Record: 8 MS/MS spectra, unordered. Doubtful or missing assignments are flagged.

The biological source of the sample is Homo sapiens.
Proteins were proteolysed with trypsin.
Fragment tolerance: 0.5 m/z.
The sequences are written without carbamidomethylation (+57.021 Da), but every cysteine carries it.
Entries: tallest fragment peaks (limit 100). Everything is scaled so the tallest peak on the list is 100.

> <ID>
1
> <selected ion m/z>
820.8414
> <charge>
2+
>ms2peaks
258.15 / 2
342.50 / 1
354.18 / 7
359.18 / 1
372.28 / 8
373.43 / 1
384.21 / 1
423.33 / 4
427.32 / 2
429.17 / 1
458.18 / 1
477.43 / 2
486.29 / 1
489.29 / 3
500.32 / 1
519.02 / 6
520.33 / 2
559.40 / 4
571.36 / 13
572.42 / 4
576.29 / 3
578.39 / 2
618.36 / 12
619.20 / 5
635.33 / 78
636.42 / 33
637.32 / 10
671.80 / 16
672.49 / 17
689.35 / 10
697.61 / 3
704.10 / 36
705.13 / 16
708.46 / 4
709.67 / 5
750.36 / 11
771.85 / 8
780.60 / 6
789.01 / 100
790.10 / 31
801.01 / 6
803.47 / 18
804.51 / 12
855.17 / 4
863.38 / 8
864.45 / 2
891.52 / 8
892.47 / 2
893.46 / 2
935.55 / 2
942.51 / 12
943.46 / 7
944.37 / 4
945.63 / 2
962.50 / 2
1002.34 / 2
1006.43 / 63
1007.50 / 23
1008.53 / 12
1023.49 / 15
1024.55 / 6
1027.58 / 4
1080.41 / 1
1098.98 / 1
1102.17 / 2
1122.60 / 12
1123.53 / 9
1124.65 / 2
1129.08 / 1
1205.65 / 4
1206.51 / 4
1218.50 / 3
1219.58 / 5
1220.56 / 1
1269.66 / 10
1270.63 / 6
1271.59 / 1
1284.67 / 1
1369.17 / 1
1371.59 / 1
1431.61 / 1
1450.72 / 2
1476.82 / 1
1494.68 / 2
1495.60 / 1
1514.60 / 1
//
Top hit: AYHM(+15.99)VCLDPDM(+15.99)EK
Probability correct: 0.99
Neutral mass: 1639.668 Da
Labelled peaks: 635.33 is y5 | 1006.43 is b8 | 704.10 is y11^2+ | 636.42 is y5 isotope | 1007.50 is b8 isotope | 1023.49 is y8 | 618.36 is b5 | 1122.60 is y9 | 750.36 is y6 | 1269.66 is y10 | 1123.53 is y9 isotope | 891.52 is b7 | 372.28 is b3 | 354.18 is b3-18 | 1270.63 is y10 isotope | 1024.55 is y8 isotope | 619.20 is b5 isotope | 423.33 is y3 | 1218.50 is b10 | 892.47 is b7 isotope | 1494.68 is b12 | 373.43 is b3 isotope | 1495.60 is b12 isotope

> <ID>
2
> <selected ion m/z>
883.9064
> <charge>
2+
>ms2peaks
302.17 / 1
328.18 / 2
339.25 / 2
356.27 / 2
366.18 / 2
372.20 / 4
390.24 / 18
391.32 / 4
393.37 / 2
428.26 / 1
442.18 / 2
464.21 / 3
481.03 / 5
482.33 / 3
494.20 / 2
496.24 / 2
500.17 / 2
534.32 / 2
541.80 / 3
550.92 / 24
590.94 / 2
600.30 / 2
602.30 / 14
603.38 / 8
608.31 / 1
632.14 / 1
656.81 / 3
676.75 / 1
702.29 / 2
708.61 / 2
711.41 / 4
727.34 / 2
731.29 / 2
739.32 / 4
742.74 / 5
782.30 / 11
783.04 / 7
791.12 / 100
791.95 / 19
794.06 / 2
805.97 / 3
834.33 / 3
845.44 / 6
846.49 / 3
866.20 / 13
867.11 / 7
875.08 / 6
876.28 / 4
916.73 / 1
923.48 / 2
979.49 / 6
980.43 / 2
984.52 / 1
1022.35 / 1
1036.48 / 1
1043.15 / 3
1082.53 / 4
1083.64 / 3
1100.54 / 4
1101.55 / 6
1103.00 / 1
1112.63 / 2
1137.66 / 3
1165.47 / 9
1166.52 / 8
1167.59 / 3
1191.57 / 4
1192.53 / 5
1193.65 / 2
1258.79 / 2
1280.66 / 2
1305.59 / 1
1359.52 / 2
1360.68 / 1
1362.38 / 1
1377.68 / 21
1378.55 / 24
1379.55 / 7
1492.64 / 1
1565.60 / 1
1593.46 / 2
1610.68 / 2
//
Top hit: GEPGPNDVRGGEPDGSAR
Probability correct: 0.99
Neutral mass: 1765.798 Da
Labelled peaks: 791.12 is y16^2+ | 550.92 is y11^2+ | 1377.68 is b14 | 390.24 is y4 | 602.30 is y6 | 782.30 is y16-18^2+ or y16-17^2+ | 1165.47 is b12 | 1166.52 is b12 isotope | 979.49 is b10 | 845.44 is y9 | 875.08 is precursor-18^2+ | 1100.54 is y11 | 1082.53 is y11-18 | 391.32 is y4 isotope | 372.20 is y4-18 | 846.49 is y9 isotope | 541.80 is y11-18^2+ | 980.43 is b10 isotope | 1036.48 is b11

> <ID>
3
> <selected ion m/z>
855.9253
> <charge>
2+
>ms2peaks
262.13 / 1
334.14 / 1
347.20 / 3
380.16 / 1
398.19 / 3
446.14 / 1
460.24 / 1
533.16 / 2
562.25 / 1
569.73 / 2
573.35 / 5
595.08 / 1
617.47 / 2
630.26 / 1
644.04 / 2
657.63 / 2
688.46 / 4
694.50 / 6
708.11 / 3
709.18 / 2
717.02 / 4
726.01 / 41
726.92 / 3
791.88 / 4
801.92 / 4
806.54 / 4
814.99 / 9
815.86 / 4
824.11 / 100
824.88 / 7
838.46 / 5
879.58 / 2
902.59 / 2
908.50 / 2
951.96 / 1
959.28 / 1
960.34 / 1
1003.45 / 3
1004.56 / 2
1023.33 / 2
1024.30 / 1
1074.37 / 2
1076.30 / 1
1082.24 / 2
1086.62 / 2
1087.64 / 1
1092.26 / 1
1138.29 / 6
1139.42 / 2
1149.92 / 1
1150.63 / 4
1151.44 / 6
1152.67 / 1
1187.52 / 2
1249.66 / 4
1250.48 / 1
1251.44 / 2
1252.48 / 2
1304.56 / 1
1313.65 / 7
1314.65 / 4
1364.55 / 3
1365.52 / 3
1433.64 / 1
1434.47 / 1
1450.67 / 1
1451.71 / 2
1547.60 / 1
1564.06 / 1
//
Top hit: M(+15.99)LHYM(+15.99)TVDDLLSLK
Probability correct: 0.99
Neutral mass: 1709.836 Da
Labelled peaks: 726.01 is y12^2+ | 1313.65 is y11 | 1138.29 is b9 | 573.35 is y5 | 1314.65 is y11 isotope | 1150.63 is y10 | 688.46 is y6 | 347.20 is y3 | 1003.45 is y9 | 398.19 is b3 | 1364.55 is b11 | 708.11 is b5 | 1023.33 is b8 | 1451.71 is b12 | 1004.56 is y9 isotope | 902.59 is y8 | 1139.42 is b9 isotope | 460.24 is y4 | 1024.30 is b8 isotope

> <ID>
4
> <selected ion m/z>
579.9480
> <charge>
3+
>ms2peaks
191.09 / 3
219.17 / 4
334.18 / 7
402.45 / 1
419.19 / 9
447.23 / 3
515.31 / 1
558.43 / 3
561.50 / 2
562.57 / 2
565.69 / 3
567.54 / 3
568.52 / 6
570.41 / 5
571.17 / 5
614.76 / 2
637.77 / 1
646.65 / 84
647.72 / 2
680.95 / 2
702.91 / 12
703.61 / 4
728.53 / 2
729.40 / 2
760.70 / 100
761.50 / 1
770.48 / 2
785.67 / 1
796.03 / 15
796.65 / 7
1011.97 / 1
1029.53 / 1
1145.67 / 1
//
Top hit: FADLPCELQDM(+15.99)VRK
Probability correct: 0.90
Neutral mass: 1736.822 Da
Labelled peaks: 760.70 is y12^2+ | 646.65 is y10^2+ | 796.03 is y13^2+ | 702.91 is y11^2+ | 419.19 is a4 | 334.18 is b3 | 219.17 is b2 | 191.09 is a2 | 447.23 is b4

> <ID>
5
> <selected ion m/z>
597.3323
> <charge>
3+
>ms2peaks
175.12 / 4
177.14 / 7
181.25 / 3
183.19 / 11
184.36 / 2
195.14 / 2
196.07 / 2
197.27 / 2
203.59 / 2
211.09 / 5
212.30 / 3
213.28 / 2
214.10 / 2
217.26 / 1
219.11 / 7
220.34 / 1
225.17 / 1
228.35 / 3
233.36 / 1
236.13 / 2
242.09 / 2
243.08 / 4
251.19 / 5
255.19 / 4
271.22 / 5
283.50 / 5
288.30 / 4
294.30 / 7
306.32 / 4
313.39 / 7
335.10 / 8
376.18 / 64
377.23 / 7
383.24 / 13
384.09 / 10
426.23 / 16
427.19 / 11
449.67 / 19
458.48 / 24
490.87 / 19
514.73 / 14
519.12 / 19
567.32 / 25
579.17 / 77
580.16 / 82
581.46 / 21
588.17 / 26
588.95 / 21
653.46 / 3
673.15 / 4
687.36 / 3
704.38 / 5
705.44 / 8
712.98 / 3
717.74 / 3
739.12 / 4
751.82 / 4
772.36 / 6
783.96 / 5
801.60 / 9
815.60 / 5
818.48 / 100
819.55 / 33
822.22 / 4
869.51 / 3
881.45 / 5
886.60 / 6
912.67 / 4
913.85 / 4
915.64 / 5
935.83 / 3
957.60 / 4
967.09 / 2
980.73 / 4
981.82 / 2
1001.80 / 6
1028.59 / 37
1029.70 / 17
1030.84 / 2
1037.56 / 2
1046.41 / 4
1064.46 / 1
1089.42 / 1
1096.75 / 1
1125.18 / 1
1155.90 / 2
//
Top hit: no reliable match
Neutral mass: 1788.975 Da

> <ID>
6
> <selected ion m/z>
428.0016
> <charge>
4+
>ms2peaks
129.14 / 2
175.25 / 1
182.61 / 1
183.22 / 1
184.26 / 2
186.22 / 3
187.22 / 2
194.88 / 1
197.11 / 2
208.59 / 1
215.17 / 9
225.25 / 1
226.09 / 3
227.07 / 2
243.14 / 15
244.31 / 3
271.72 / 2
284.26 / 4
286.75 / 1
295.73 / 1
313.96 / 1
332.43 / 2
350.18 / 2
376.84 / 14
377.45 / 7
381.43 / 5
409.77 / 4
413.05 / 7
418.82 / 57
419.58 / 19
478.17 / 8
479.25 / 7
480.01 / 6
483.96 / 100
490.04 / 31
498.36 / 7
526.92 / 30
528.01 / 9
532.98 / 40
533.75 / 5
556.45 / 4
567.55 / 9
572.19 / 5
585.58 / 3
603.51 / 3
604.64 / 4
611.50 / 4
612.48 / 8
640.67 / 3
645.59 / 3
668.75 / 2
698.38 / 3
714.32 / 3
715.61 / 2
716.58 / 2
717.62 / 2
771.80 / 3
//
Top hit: LEEVKDKDGKPLLPK
Probability correct: 0.75
Neutral mass: 1707.977 Da
Labelled peaks: 532.98 is y14^3+ | 243.14 is b2 | 376.84 is y7^2+ | 215.17 is a2 | 567.55 is y5 | 498.36 is y9^2+ | 714.32 is b6

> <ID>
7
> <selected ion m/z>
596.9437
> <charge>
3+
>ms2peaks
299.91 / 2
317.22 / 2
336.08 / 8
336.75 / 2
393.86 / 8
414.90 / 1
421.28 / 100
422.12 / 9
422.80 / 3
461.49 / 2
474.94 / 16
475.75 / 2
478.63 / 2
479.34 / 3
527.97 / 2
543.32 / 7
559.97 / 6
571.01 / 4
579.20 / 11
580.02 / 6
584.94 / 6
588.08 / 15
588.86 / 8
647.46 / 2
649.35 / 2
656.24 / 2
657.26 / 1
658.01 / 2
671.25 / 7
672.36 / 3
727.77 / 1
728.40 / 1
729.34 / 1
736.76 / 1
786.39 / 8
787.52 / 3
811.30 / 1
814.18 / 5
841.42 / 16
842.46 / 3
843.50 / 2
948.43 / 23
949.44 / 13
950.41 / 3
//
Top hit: M(+15.99)VSSAFTTEM(+15.99)IEAPSR
Probability correct: 0.80
Neutral mass: 1787.809 Da
Labelled peaks: 421.28 is b4 or b8^2+ | 948.43 is y8 | 474.94 is y8^2+ | 841.42 is b8 | 949.44 is y8 isotope | 842.46 is b8 isotope | 649.35 is y11^2+ | 336.75 is y6^2+

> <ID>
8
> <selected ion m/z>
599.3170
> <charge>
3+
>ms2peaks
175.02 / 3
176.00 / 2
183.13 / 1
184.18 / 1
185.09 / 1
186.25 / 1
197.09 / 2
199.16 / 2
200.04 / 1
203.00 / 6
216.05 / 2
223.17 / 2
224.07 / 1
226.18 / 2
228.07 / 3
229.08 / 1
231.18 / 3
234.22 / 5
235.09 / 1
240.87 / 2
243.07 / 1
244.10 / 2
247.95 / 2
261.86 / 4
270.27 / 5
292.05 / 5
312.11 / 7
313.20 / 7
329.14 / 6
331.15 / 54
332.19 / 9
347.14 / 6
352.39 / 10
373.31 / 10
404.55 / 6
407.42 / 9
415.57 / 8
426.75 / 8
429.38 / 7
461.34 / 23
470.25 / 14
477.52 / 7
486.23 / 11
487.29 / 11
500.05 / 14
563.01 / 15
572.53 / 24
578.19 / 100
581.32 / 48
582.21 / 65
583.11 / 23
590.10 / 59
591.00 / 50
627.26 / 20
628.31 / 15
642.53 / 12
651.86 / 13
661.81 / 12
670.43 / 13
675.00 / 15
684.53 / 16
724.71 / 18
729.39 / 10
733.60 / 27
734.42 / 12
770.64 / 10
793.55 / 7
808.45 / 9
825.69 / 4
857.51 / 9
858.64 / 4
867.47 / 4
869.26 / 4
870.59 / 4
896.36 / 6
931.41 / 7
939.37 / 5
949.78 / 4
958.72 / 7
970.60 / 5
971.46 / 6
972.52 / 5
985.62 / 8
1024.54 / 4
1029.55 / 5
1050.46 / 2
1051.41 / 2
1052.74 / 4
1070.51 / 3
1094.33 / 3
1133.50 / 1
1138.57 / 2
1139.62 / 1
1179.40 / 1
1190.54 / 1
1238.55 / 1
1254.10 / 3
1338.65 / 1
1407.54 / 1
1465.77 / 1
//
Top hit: RGDKYM(+15.99)ATSQVLVPSK
Probability correct: 0.99
Neutral mass: 1794.929 Da
Labelled peaks: 578.19 is b10^2+ | 331.15 is y3 | 733.60 is b13^2+ | 461.34 is b8-18^2+ | 627.26 is b11^2+ | 675.00 is b12-18^2+ | 470.25 is b8^2+ | 670.43 is y12^2+ | 661.81 is y12-17^2+ or y12-18^2+ | 642.53 is y6 | 770.64 is y7 | 857.51 is y8 | 312.11 is b3-17 | 958.72 is y9 | 329.14 is b3 | 1029.55 is y10 | 939.37 is b8 | 234.22 is y2 | 825.69 is b15^2+ | 858.64 is y8 isotope | 197.09 is b2-17 | 1465.77 is b13